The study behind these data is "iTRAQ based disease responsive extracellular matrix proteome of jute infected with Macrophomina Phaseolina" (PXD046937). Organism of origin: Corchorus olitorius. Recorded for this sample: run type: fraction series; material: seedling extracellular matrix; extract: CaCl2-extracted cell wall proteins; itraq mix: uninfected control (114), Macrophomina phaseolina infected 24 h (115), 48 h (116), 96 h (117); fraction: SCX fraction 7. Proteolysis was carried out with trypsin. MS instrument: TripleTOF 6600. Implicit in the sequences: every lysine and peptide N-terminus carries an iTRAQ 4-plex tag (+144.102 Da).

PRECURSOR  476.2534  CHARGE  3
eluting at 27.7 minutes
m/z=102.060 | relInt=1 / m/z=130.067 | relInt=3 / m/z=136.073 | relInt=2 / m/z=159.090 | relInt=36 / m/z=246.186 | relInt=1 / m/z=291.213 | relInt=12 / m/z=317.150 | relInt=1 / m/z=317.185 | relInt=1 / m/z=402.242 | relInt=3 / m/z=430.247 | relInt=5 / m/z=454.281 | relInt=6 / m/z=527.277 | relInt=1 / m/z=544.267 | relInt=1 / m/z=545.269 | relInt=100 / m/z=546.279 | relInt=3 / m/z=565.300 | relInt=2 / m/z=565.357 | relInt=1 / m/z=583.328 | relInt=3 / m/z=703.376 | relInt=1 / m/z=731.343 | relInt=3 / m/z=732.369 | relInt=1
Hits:
1. DGIDWLEYK (fair)
2. DGIDWIEYK (speculative)
Leucine and isoleucine cannot be told apart here.
Neutral mass: 1425.738 Da
Peak annotations, taking the likeliest candidate: 291.21 (y1 +K); 454.28 (y2 +Y); 583.33 (y3 +E); 317.15 (b2 +DG); 430.25 (b3 +I); 545.27 (b4 +D); 731.34 (b5 +W); 565.30 (y3-18); 527.28 (b4-18); 402.24 (a3); 136.07 (immonium Y); 159.09 (immonium W); 546.28 (b4 iso1)